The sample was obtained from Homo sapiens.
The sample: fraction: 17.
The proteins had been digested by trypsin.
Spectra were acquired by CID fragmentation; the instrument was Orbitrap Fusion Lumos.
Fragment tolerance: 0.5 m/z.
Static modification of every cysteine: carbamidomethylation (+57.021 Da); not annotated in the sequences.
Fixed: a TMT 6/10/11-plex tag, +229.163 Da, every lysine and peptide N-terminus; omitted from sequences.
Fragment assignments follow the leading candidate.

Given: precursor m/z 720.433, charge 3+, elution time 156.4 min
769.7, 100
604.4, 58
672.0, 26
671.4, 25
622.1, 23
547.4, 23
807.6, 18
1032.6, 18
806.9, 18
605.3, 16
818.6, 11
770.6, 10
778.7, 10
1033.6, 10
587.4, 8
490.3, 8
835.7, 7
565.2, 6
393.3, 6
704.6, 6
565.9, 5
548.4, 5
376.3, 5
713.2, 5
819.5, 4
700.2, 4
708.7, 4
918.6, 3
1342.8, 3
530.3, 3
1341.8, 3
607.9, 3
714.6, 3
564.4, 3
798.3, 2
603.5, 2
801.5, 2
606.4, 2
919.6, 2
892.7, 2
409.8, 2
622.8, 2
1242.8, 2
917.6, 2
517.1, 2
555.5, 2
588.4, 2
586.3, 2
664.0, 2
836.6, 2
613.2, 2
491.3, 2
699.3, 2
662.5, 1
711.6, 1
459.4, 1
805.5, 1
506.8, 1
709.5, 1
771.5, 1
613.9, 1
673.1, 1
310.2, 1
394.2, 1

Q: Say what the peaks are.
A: 376.3: y1, 409.8: y6++, 490.3: y2, 491.3: y2 13C, 530.3: y3-NH3, 547.4: y3, 548.4: y3 13C, 564.4: y9++, 587.4: y4-NH3, 588.4: y4-NH3 13C, 603.5: b3, 604.4: y4, 605.3: y4 13C, 622.1: b9++, 671.4: b10++, 713.2: b11-H2O++, 714.6: parent-H2O+++, 769.7: b12-H2O++, 778.7: b12++ or y13++, 801.5: y6-NH3, 805.5: b5, 806.9: b13++, 818.6: y6, 819.5: y6 13C, 835.7: b14++, 892.7: b15++, 918.6: b6, 919.6: b6 13C, 1032.6: b7, 1033.6: b7 13C, 1242.8: b9, 1341.8: b10, 1342.8: b10 13C

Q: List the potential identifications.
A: ILFSDLNPLVTLGGNK 99%